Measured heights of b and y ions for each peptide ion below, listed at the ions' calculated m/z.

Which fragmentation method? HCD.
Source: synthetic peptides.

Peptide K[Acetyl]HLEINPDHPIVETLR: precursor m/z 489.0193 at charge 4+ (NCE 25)
175.119 2 y1
275.653 5 b4++
288.203 1 y2
308.172 8 b2
332.195 2 b5++
389.216 3 b6++
389.251 5 y3
392.884 16 y10+++
414.253 6 y7++
421.256 7 b3
430.898 3 y11+++
482.782 13 y8++
518.293 9 y4
540.296 4 y9++
550.298 45 b4
563.786 1 b9++
588.822 100 y10++
617.362 9 y5
645.844 22 y11++
663.382 23 b5
668.854 5 b11++
702.386 1 y12++
718.388 2 b12++
777.425 5 b6
827.499 17 y7
964.557 2 y8

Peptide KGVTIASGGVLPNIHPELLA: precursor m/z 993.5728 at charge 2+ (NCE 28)
285.192 21 b3
386.240 14 b4
499.324 36 b5
542.318 100 y5
570.361 36 b6
657.393 21 b7
679.377 29 y6
714.414 14 b8
722.917 50 b15++
771.436 14 b9
835.965 50 b17++
870.504 36 b10
892.507 93 b18++
949.049 100 b19++
983.588 64 b11
1003.557 57 y9
1116.641 21 y10
1307.768 14 b14
1329.753 7 y13
1444.827 14 b15

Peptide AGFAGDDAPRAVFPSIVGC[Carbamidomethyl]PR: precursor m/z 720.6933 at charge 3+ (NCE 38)
129.066 8 b2
175.119 8 y1
272.172 20 y2
276.134 53 b3
347.171 4 b4
432.202 5 y3
443.234 4 y8++
489.224 43 y4
515.241 1 b11++
588.292 49 y5
679.872 3 y12++
701.376 22 y6
728.398 24 y13++
763.917 100 y14++
788.408 36 y7
821.430 43 y15++
878.944 10 y16++
885.461 70 y8
907.454 57 y17++
942.973 45 y18++
958.438 3 b10
1016.507 4 y19++
1029.475 6 b11
1032.530 25 y9
1045.018 4 y20++
1128.543 5 b12
1131.598 10 y10
1202.635 12 y11
1275.612 4 b13